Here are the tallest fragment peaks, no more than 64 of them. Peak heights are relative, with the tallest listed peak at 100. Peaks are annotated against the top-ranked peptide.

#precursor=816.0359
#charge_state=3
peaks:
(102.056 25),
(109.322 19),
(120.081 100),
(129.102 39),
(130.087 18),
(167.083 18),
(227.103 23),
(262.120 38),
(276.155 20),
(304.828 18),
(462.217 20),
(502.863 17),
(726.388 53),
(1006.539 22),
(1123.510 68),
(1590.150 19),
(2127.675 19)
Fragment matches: 120.08 is imm(F), 1123.51 is y10, 129.10 is y1-18, 262.12 is b2, 102.06 is imm(E), 276.16 is y2, 462.22 is y4, 130.09 is y1-17
Suggested sequence: FNEGTLLSAM(ox)ENPSAFMQGEEK
Chance of being right: 0.60
Also possible: something else (0.40)
Precursor neutral mass: 2445.086 Da

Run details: The sample is from Bacillus subtilis subsp. subtilis str. 168. Conditions of this sample: strain: 168. Protease for the digest: trypsin. The instrument was Q Exactive.